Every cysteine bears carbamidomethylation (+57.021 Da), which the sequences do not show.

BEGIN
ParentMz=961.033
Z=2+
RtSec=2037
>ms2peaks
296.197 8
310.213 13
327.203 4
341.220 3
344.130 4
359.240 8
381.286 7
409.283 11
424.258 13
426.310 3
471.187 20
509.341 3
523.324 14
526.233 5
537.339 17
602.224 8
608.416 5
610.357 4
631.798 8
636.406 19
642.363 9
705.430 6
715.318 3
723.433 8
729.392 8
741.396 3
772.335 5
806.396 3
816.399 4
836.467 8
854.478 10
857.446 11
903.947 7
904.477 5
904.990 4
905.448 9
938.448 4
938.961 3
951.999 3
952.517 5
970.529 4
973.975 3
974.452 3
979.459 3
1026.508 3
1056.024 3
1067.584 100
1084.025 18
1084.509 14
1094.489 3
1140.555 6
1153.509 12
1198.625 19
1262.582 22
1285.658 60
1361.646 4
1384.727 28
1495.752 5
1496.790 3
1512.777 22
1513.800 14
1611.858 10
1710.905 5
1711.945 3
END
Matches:
1) LPVVQVSMPLGASPADIAR (prob. 0.99)
Modified residues: none
Molecular formula: C85H145N23O25S
Share of listed intensity explained: 68%
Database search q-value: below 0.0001
Source protein: Dioxygenase (MXAN_5878, Q1D008)
Taxon: Myxococcus xanthus
Residues whose order the peaks leave open: G11-A12, P14-D16, I17-R19
Interpreted peaks:
y_11+	1067.584
y_13+	1285.658
y_14+	1384.727
y_15+	1512.777
y_12+	1198.625
b_6+	636.406
b_5+	537.339
int(PVVQV)	523.324
b_3+	310.213
int(PVVQ)	424.258
b_4+	409.283
y_9+	857.446
b_8+	854.478
y_16+	1611.858
y_6+	642.363
b_8-H2O+	836.467
int(PVV)	296.197
y_3+	359.240
b_7+	723.433
y_7+	729.392
a_4+	381.286
b_7-H2O+	705.430
y_18++	904.477
a_6+	608.416
y_15-NH3+	1495.752
y_17+	1710.905
prec-NH3++	952.517
y_10+	970.529
int(VVQ)	327.203
int(PVVQVS)	610.357
a_5+	509.341

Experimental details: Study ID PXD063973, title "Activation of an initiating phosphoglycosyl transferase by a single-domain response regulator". The sample comes from Myxococcus xanthus DK 1622. The proteins had been digested by trypsin. Measured on Orbitrap Exploris 480 (HCD).